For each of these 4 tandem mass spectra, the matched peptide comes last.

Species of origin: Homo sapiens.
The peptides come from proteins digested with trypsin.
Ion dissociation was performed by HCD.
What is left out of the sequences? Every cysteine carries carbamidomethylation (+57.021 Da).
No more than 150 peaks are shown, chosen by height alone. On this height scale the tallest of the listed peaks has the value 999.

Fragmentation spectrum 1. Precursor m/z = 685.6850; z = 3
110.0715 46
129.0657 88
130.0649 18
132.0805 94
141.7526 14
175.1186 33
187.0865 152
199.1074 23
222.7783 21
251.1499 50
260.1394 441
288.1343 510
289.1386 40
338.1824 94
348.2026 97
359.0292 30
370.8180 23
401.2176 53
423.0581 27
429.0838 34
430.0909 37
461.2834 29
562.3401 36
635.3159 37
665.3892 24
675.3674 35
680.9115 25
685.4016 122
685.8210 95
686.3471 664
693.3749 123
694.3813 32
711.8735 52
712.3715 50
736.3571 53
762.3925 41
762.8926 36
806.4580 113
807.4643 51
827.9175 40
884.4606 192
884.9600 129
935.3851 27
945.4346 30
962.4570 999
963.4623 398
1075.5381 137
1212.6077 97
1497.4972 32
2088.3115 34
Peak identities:
175.1186 y1
338.1824 y2
635.3159 y5
736.3571 y6
962.4570 y8
1075.5381 y9
1212.6077 y10
711.8735 y12(2+)
762.3925 y13(2+)
827.9175 y14(2+)
884.4606 y15(2+)
288.1343 b2
401.2176 b3
945.4346 y8-NH3
260.1394 a2
199.1074 internal TP
251.1499 internal LH
348.2026 internal PLH
461.2834 internal PLHI
110.0715 imm. H
289.1386 b2 13C
712.3715 y12(2+) 13C
762.8926 y13(2+) 13C
884.9600 y15(2+) 13C
963.4623 y8 13C
Assignment: TWLMTPLHIPETPAEYR
Assignment confidence: high, 99%
Calculated monoisotopic mass: 2054.0295 Da
Backbone bonds with an ion: 11 of 16
From protein: Putative nuclease HARBI1 (HARBI1, Q96MB7)
Order taken from the database: T1-W2, P6-L7, P10-E11, P13-E15

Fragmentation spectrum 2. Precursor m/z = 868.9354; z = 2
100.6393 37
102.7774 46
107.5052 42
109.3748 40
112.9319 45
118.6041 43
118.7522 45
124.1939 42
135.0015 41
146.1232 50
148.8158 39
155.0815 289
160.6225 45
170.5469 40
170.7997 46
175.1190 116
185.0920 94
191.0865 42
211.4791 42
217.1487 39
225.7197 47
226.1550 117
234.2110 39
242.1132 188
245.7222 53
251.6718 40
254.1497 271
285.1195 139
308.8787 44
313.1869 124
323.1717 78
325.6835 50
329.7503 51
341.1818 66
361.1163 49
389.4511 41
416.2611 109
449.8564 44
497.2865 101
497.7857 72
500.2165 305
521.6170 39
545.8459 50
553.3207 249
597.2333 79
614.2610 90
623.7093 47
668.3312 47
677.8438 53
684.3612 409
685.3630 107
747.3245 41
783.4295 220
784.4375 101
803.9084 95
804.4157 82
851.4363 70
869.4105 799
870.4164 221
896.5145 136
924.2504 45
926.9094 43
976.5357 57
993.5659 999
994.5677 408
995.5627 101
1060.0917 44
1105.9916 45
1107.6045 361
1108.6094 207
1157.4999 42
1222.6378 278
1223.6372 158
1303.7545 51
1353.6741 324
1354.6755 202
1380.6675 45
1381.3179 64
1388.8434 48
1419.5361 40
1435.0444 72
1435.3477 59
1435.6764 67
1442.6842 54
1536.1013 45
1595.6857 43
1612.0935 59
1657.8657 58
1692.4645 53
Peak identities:
175.1190 y1
416.2611 y3
553.3207 y4
684.3612 y5
783.4295 y6
896.5145 y7
993.5659 y8
497.2865 y8(2+)
1107.6045 y9
1222.6378 y10
1353.6741 y11
803.9084 y14(2+)
285.1195 b3
976.5357 y8-NH3
668.3312 y11-H2O(2+)
155.0815 internal PG
254.1497 internal PGV
361.1163 internal MDN
500.2165 internal PGVMD
614.2610 internal PGVMDN
497.7857 y8(2+) 13C
685.3630 y5 13C
784.4375 y6 13C
804.4157 y14(2+) 13C
994.5677 y8 13C
995.5627 y8 13C2
1108.6094 y9 13C
1223.6372 y10 13C
1354.6755 y11 13C
Assignment: (carb)-SPGVMDNPLVMHQLR
Assignment confidence: high, 99%
Calculated monoisotopic mass: 1735.8498 Da
Backbone bonds with an ion: 12 of 14
From protein: Myosin-7 (MYH7, P12883)
Order taken from the database: P2-G3, Q13-L14

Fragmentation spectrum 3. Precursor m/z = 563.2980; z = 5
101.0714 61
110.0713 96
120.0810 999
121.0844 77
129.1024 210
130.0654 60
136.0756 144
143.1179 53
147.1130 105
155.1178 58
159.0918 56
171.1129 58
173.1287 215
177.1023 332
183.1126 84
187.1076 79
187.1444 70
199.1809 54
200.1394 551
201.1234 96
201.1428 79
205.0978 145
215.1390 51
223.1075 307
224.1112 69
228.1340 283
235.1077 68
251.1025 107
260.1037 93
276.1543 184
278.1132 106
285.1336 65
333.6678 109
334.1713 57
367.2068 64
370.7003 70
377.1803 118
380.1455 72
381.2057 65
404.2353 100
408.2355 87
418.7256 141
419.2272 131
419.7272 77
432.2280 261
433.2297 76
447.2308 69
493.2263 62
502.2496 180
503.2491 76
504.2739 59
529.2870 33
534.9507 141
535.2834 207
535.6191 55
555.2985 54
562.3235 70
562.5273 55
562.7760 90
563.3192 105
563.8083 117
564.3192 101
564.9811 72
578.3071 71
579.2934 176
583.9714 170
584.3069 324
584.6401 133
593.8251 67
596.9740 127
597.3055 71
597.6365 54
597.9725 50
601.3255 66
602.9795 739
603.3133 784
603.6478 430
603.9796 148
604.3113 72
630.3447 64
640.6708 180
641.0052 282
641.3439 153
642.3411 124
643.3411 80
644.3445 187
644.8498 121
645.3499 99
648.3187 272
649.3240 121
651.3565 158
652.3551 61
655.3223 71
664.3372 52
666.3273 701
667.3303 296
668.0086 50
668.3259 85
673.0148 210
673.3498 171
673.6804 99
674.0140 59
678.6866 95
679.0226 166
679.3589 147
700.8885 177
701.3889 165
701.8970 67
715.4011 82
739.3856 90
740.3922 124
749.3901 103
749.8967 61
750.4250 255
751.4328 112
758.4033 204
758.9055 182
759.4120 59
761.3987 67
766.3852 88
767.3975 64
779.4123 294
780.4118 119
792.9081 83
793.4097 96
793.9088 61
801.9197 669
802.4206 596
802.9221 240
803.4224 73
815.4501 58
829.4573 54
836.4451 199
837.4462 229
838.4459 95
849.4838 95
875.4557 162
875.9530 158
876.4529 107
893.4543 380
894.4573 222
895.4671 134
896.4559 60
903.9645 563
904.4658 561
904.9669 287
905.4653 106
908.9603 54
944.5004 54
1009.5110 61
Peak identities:
147.1130 y1
276.1543 y2
502.2496 y4
630.3447 y5
408.2355 y7(2+)
944.5004 y8
593.8251 y10(2+)
644.3445 y11(2+)
700.8885 y12(2+)
758.4033 y13(2+)
801.9197 y14(2+)
534.9507 y14(3+)
875.4557 y15(2+)
583.9714 y15(3+)
903.9645 y16(2+)
602.9795 y16(3+)
640.6708 y17(3+)
678.6866 y18(3+)
432.2280 b4
579.2934 b5
666.3273 b6
333.6678 b6(2+)
779.4123 b7
893.4543 b8
447.2308 b8(2+)
129.1024 y1-H2O
130.0654 y2-NH3(2+)
749.3901 y13-H2O(2+)
792.9081 y14-H2O(2+)
793.4097 y14-NH3(2+)
648.3187 b6-H2O
761.3987 b7-H2O
381.2057 b7-H2O(2+)
829.4573 b8-CH4SO
404.2353 a4
143.1179 internal LG-CO
171.1129 internal LG
173.1287 internal SI-CO
177.1023 internal GF-CO
183.1126 internal SI-H2O
187.1444 internal LT-CO
200.1394 internal IN-CO
201.1234 internal SI
205.0978 internal GF
215.1390 internal LT
228.1340 internal IN
235.1077 internal FS
120.0810 imm. F
121.0844 imm. F 13C
201.1428 internal IN-CO 13C
334.1713 b6(2+) 13C
433.2297 b4 13C
503.2491 y4 13C
535.2834 y14(3+) 13C
535.6191 y14(3+) 13C2
584.3069 y15(3+) 13C
584.6401 y15(3+) 13C2
603.3133 y16(3+) 13C
603.6478 y16(3+) 13C2
603.9796 y16(3+) 13C3
641.0052 y17(3+) 13C
641.3439 y17(3+) 13C2
644.8498 y11(2+) 13C
645.3499 y11(2+) 13C2
649.3240 b6-H2O 13C
667.3303 b6 13C
679.0226 y18(3+) 13C
679.3589 y18(3+) 13C2
701.3889 y12(2+) 13C
701.8970 y12(2+) 13C2
749.8967 y13-H2O(2+) 13C
758.9055 y13(2+) 13C
759.4120 y13(2+) 13C2
780.4118 b7 13C
793.9088 y14-NH3(2+) 13C
802.4206 y14(2+) 13C
802.9221 y14(2+) 13C2
803.4224 y14(2+) 13C3
875.9530 y15(2+) 13C
876.4529 y15(2+) 13C2
894.4573 b8 13C
895.4671 b8 13C2
904.4658 y16(2+) 13C
904.9669 y16(2+) 13C2
905.4653 y16(2+) 13C3
Assignment: KGM(ox)VFSINLGFSDLTNKEGKKPEEK
Assignment confidence: high, 99%
Calculated monoisotopic mass: 2811.4477 Da
Backbone bonds with an ion: 18 of 24
From protein: FACT complex subunit SPT16 (SUPT16H, Q9Y5B9)
Order taken from the database: K1-V4, N16-K17, G19-K20, P22-E23

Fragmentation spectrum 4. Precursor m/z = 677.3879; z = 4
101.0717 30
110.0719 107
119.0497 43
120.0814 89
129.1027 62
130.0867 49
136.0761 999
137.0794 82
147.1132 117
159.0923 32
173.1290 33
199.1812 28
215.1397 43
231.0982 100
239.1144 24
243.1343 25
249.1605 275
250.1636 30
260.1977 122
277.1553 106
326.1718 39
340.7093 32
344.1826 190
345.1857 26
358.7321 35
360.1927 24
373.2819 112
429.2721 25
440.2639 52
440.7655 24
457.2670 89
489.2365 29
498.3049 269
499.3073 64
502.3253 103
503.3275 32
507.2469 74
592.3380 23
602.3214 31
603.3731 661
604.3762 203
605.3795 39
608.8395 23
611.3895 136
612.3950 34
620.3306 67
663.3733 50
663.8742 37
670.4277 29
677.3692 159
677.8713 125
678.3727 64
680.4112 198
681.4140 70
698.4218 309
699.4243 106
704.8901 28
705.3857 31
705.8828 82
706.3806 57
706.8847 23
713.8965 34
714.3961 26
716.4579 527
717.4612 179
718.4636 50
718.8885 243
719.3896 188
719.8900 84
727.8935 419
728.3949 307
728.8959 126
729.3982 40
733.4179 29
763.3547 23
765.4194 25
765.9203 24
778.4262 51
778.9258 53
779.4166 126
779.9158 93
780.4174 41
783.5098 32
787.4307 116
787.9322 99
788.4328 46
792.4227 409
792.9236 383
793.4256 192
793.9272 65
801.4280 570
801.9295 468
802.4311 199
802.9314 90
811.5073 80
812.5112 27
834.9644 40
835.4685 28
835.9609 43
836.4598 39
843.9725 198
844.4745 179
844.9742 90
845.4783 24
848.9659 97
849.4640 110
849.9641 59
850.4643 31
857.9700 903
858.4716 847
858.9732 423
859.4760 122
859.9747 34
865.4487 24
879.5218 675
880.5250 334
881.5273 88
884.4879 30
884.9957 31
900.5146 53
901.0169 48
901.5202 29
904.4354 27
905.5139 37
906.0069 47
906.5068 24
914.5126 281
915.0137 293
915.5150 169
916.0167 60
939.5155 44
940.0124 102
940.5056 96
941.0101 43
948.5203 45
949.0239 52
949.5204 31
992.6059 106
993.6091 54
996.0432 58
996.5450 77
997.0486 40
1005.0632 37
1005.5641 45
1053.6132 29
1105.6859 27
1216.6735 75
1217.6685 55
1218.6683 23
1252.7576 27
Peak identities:
147.1132 y1
260.1977 y2
373.2819 y3
502.3253 y4
603.3731 y5
716.4579 y6
358.7321 y6(2+)
879.5218 y7
440.2639 y7(2+)
992.6059 y8
1105.6859 y9
1252.7576 y10
884.4879 y14(2+)
948.5203 y15(2+)
1005.0632 y16(2+)
498.3049 b4
611.3895 b5
698.4218 b6
811.5073 b7
1053.6132 b9
1216.6735 b10
608.8395 b10(2+)
727.8935 b12(2+)
801.4280 b13(2+)
857.9700 b14(2+)
914.5126 b15(2+)
996.0432 b16(2+)
129.1027 y1-H2O
130.0867 y1-NH3
939.5155 y15-H2O(2+)
940.0124 y15-NH3(2+)
680.4112 b6-H2O
340.7093 b6-H2O(2+)
718.8885 b12-H2O(2+)
792.4227 b13-H2O(2+)
848.9659 b14-H2O(2+)
849.4640 b14-NH3(2+)
905.5139 b15-H2O(2+)
906.0069 b15-NH3(2+)
670.4277 a6
783.5098 a7
215.1397 internal IT
231.0982 internal TE
239.1144 internal HT
243.1343 internal EL
249.1605 internal IY-CO
277.1553 internal IY
326.1718 internal ITE-H2O
344.1826 internal ITE
457.2670 internal ITEL
503.3275 internal LIYI
507.2469 internal YITE
101.0717 imm. Q
110.0719 imm. H
120.0814 imm. F
136.0761 imm. Y
137.0794 imm. Y 13C
250.1636 internal IY-CO 13C
345.1857 internal ITE 13C
440.7655 y7(2+) 13C
499.3073 b4 13C
604.3762 y5 13C
605.3795 y5 13C2
612.3950 b5 13C
681.4140 b6-H2O 13C
699.4243 b6 13C
717.4612 y6 13C
718.4636 y6 13C2
719.3896 b12-H2O(2+) 13C
719.8900 b12-H2O(2+) 13C2
728.3949 b12(2+) 13C
728.8959 b12(2+) 13C2
729.3982 b12(2+) 13C3
792.9236 b13-H2O(2+) 13C
793.4256 b13-H2O(2+) 13C2
793.9272 b13-H2O(2+) 13C3
801.9295 b13(2+) 13C
802.4311 b13(2+) 13C2
802.9314 b13(2+) 13C3
812.5112 b7 13C
849.9641 b14-NH3(2+) 13C
850.4643 b14-NH3(2+) 13C2
858.4716 b14(2+) 13C
858.9732 b14(2+) 13C2
859.4760 b14(2+) 13C3
880.5250 y7 13C
881.5273 y7 13C2
884.9957 y14(2+) 13C
906.5068 b15-NH3(2+) 13C
915.0137 b15(2+) 13C
915.5150 b15(2+) 13C2
916.0167 b15(2+) 13C3
940.5056 y15-NH3(2+) 13C
941.0101 y15-NH3(2+) 13C2
949.0239 y15(2+) 13C
949.5204 y15(2+) 13C2
993.6091 y8 13C
996.5450 b16(2+) 13C
997.0486 b16(2+) 13C2
1005.5641 y16(2+) 13C
1217.6685 b10 13C
1218.6683 b10 13C2
Assignment: RLIDLSIQNYHTFLIYITELLK
Assignment confidence: high, 99%
Calculated monoisotopic mass: 2705.5156 Da
Backbone bonds with an ion: 17 of 21
From protein: Apolipoprotein B-100 (APOB, P04114)
Order taken from the database: R1-D4, H11-T12